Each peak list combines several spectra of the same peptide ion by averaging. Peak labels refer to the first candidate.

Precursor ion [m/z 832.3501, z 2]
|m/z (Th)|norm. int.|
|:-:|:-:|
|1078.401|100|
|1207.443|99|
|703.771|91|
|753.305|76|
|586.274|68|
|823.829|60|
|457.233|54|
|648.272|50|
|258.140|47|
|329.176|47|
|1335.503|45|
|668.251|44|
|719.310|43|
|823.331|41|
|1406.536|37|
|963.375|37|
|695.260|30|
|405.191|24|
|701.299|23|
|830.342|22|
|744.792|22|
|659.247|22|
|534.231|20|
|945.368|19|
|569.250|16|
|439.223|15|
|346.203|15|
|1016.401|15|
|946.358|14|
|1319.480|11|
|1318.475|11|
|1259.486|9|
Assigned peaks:
m/z 258.140: b3
m/z 329.176: b4
m/z 405.191: y3
m/z 439.223: b5-H2O
m/z 457.233: b5
m/z 534.231: y4
m/z 569.250: b6-NH3
m/z 586.274: b6
m/z 648.272: y5
m/z 659.247: y11-H2O++
m/z 668.251: y11++
m/z 695.260: y12-NH3++
m/z 701.299: b7
m/z 703.771: y12++
m/z 719.310: y6
m/z 744.792: y13-NH3++
m/z 753.305: y13++
m/z 823.331: parent-H2O++
m/z 823.829: parent-NH3++
m/z 830.342: b8
m/z 945.368: b9
m/z 946.358: y8-NH3
m/z 963.375: y8
m/z 1016.401: b10
m/z 1078.401: y9
m/z 1207.443: y10
m/z 1259.486: b12
m/z 1318.475: y11-NH3
m/z 1319.480: y11-NH3 iso1
m/z 1335.503: y11
m/z 1406.536: y12
Top hit: SAVAQEDEDANEEEK (prob. 99%)
PTMs: none; Formula: C65H102N18O33; Bond coverage: 11 of 14; Residues whose order the peaks leave open: S1-A2, E13-K15

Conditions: Sample organism: Zea mays. Fragmentation used: CID.